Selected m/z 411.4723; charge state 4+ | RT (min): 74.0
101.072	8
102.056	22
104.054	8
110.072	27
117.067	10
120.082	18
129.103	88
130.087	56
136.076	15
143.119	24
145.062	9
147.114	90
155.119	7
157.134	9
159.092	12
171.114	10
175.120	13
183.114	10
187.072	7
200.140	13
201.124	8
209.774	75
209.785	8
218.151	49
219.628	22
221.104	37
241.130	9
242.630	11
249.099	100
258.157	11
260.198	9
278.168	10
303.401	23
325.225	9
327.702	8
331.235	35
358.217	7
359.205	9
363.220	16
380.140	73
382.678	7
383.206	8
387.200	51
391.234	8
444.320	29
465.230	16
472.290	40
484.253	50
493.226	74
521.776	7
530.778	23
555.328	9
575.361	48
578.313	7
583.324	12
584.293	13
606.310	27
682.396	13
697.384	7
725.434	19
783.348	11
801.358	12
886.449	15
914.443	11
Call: TREPVEEMRAPSLK
P(correct): 90%
Modified residues: none
Elemental formula: C69H119N21O23S
Explained intensity: 32%
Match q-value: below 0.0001
Source protein: RH72958p (Dmel\CG2076, Q9VZ34)
Protein positions: 50-63
Observed mass: 1641.860 Da
Stretches of unproven order: T1-R2, E6-S12
Marked peaks:
| m/z | ion |
|---|---|
| 147.114 | y1 +K |
| 260.198 | y2 +L |
| 530.778 | y9(2+) |
| 258.157 | b2 +TR |
| 387.200 | b3 +E |
| 484.253 | b4 +P |
| 242.630 | b4(2+) |
| 583.324 | b5 +V |
| 129.103 | y1-H2O |
| 130.087 | y1-NH3 |
| 327.702 | y6-NH3(2+) |
| 521.776 | y9-H2O(2+) |
| 241.130 | b2-NH3 |
| 359.205 | a3 |
| 555.328 | a5 |
| 383.206 | internal-REP |
| 102.056 | imm E |
| 104.054 | imm M |

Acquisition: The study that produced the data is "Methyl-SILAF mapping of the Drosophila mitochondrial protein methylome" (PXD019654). The sample is from Drosophila melanogaster. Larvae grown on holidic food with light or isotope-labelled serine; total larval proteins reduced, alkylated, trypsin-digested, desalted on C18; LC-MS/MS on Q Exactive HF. The proteins underwent trypsin digestion. Fragmentation technique: HCD.